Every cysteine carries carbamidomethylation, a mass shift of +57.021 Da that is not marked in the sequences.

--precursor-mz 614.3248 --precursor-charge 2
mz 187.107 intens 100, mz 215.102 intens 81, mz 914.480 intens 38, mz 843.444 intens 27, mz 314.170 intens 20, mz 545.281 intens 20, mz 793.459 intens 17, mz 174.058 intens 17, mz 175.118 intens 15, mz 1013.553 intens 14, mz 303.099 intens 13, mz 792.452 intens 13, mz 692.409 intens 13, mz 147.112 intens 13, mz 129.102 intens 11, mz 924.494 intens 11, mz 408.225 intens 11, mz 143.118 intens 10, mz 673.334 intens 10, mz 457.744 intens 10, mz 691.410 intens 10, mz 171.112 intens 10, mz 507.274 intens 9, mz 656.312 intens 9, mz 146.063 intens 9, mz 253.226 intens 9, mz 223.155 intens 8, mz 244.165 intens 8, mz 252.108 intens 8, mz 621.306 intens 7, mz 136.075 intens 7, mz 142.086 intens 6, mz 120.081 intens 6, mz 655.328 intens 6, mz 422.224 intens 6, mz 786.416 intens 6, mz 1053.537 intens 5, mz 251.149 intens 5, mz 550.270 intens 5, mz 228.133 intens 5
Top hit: DVVAGIQHNFK 99%
Modifications: none
Calculated mass: 1226.6408 Da
Precursor error: -4.7 ppm
Intensity explained: 70%
Backbone bonds with an ion: 8 of 10
Protein match: 5'-nucleotidase domain-containing protein 1 (Nt5dc1, Q8C5P5)
Residues: 171-181
Taxon: Mus musculus
Measured neutral mass: 1226.635 Da
Annotation:
- 120.081: F immonium
- 129.102: y1-H2O
- 143.118: internal VA-CO
- 147.112: y1
- 171.112: internal VA
- 187.107: a2
- 215.102: b2
- 228.133: internal VAG
- 252.108: internal HN
- 314.170: b3
- 408.225: y3
- 422.224: y7++
- 457.744: y8++
- 507.274: y9++
- 545.281: y4
- 656.312: y5-NH3
- 673.334: y5
- 786.416: y6
- 843.444: y7
- 914.480: y8
- 1013.553: y9

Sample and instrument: Sample species: Mus musculus. The sample: material: male germ cells; fraction: fraction 3. Cleaved with trypsin. Precursors were fragmented using HCD; instrument: Q Exactive HF.